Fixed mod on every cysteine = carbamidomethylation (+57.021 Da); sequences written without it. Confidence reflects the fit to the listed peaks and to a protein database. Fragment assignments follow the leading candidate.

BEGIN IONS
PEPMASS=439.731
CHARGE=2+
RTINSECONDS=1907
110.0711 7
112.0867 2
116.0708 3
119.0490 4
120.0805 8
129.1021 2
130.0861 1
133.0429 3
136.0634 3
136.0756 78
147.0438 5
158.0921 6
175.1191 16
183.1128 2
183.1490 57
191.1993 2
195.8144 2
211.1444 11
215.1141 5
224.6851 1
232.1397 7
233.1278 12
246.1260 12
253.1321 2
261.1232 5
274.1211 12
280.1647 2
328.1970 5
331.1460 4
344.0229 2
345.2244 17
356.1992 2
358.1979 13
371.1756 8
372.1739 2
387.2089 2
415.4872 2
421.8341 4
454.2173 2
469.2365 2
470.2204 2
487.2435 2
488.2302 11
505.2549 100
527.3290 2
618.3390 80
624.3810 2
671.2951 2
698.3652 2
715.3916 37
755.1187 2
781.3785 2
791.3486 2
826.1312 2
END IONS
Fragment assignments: 175.1191 -> y1, 232.1397 -> y2, 345.2244 -> y3, 505.2549 -> y4, 253.1321 -> y4²⁺, 618.3390 -> y5, 715.3916 -> y6, 358.1979 -> y6²⁺, 261.1232 -> b2, 158.0921 -> y1-NH3, 215.1141 -> y2-NH3, 328.1970 -> y3-NH3, 487.2435 -> y4-H2O, 488.2302 -> y4-NH3, 698.3652 -> y6-NH3, 356.1992 -> b3-H2O, 233.1278 -> a2, 183.1490 -> internal-PI-CO, 211.1444 -> internal-PI, 246.1260 -> internal-IC-CO, 274.1211 -> internal-IC, 331.1460 -> internal-CLG, 371.1756 -> internal-PIC, 387.2089 -> internal-ICL, 112.0867 -> imm. R-NH3, 133.0429 -> imm. C(cam), 136.0756 -> imm. Y
Proposed peptide: YPICLGR
Probability correct: 0.99
Modifications: only the fixed ones | Molecular formula: C39H63N11O10S | Calculated mass: 877.4480 Da | Bond coverage: 6 of 6 | Precursor neutral mass: 877.447 Da

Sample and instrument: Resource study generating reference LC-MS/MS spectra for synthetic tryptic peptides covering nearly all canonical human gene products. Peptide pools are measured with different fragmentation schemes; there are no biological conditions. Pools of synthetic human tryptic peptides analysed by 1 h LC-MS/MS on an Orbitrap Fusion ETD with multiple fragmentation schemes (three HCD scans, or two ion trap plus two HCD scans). Conditions of this sample: run type: standard. Fragmentation | HCD. The sample consists of synthetic peptides.